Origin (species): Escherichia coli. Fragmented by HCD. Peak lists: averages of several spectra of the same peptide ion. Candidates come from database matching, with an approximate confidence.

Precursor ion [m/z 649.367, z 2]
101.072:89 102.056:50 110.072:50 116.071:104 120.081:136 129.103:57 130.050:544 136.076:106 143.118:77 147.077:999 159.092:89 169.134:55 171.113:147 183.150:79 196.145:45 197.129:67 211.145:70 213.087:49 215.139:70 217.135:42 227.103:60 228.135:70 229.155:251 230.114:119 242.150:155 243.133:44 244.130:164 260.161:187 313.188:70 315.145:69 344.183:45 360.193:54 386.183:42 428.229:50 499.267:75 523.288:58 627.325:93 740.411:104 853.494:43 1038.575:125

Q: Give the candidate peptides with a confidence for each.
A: VAAAWQILNALQ
Estimated confidence: confident
Other candidates: none found

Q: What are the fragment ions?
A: 101.072 is Q immonium | 130.050 is y1-NH3 | 143.118 is a2 | 147.077 is y1 | 159.092 is W immonium | 171.113 is b2 | 228.135 is internal LN | 242.150 is b3 | 243.133 is y2-NH3 | 260.161 is y2 | 313.188 is b4 | 315.145 is internal WQ | 386.183 is internal AWQ | 428.229 is internal WQI | 499.267 is b5 | 627.325 is b6 | 740.411 is b7 | 853.494 is b8 | 1038.575 is b10

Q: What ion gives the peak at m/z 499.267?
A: m/z 499.267: b5, the first 5 residues (VAAAW), charge 1+.